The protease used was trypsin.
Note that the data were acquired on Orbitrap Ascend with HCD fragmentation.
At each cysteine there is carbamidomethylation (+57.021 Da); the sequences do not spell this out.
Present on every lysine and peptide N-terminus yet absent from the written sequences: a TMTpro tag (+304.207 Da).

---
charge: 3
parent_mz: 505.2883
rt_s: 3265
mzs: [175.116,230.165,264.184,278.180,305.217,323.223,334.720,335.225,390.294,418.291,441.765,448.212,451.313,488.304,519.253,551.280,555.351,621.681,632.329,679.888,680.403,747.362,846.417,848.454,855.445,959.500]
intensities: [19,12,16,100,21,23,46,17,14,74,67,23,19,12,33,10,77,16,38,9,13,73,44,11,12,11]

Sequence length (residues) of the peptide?
11 residues long.

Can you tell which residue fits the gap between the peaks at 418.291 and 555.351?
A residue mass of 137.059, that of histidine (H), matches the observed gap of 137.060.

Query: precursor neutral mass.
The calculation (m/z − 1.00728) × 3 returns 1512.843 Da.

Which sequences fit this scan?
LHLVDLAGSER
Chance of being right: 0.95
Other candidates: none

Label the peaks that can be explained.
175.12 [y1+]; 278.18 [b2++]; 334.72 [b3++]; 390.29 [a1+]; 418.29 [b1+]; 441.77 [b5++]; 448.21 [y4+]; 519.25 [y5+]; 555.35 [b2+]; 632.33 [y6+]; 747.36 [y7+]; 846.42 [y8+]; 959.50 [y9+]